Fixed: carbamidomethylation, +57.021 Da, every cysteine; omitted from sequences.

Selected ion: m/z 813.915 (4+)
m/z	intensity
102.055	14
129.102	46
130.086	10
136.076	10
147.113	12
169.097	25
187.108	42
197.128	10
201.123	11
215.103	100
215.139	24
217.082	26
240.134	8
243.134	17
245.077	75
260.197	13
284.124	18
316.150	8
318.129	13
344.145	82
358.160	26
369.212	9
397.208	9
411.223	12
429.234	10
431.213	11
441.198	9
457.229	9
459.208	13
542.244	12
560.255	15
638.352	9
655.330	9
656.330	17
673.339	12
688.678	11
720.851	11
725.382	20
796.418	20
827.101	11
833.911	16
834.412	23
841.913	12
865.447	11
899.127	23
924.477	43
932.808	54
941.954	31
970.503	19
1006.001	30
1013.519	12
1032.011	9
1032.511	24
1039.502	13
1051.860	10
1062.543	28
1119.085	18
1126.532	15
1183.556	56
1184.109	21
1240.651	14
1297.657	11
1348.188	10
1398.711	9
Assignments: 147.113 [y(1) +K] | 260.197 [y(2) +L] | 638.352 [y(5) +SYQ] | 725.382 [y(6) +S] | 796.418 [y(7) +A] | 924.477 [y(9) +GA] | 1039.502 [y(10) +D] | 1126.532 [y(11) +S] | 1183.556 [y(12) +G] | 656.330 [y(13)++ +K] | 720.851 [y(14)++ +E] | 841.913 [y(16)++ +IE] | 941.954 [y(18)++ +AE] | 1006.001 [y(19)++ +K] | 1062.543 [y(20)++ +L] | 1119.085 [y(21)++ +I] | 827.101 [y(23)+++ +LE] | 1297.657 [y(24)++ +D] | 865.447 [y(24)+++] | 1348.188 [y(25)++ +T] | 899.127 [y(25)+++] | 1398.711 [y(26)++ +T] | 932.808 [y(26)+++] | 970.503 [y(27)+++ +L] | 1013.519 [y(28)+++ +E] | 1051.860 [y(29)+++ +D] | 215.103 [b(2) +VD] | 344.145 [b(3) +E] | 457.229 [b(4) +L] | 129.102 [y(1)-H2O] | 130.086 [y(1)-NH3] | 187.108 [a(2)] | 316.150 [a(3)] | 429.234 [a(4)] | 197.128 [internal LT-H2O] | 215.139 [internal LT] | 217.082 [internal TD] | 243.134 [internal EL] | 245.077 [internal DE] | 318.129 [internal TTD] | 358.160 [internal DEL] | 431.213 [internal LTTD] | 459.208 [internal DELT] | 102.055 [imm. E] | 136.076 [imm. Y]
Best hit: VDELTTDLEILKAEIEEKGSDGAASSYQLK, probability 99%
Formula: C140H230N34O54; Calculated mass: 3251.6297 Da; Share of listed intensity explained: 80%; Bonds covered: 23 of 29; Source protein: Dynactin subunit 1 (DCTN1, Q14203); Stretches of unproven order: L8-E9, A13-E14, I15-E16, G22-A23, S26-Q28

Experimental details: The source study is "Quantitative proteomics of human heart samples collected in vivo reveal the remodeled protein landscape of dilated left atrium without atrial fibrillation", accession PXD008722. Sample organism: Homo sapiens. Deep label-free proteomics of cardiac biopsies taken during mitral valve surgery from patients with mitral valve regurgitation and dilated left atrium but no atrial fibrillation, comparing right atrium, left atrium and left ventricle. These runs cover only right atrial biopsies from three individuals, each pre-fractionated into 12 high-pH fractions. Sample details: material: right atrium biopsy; clinical group: mitral valve regurgitation; fraction: 11. For digestion, trypsin was used. Fragmentation: HCD; instrument: Q Exactive.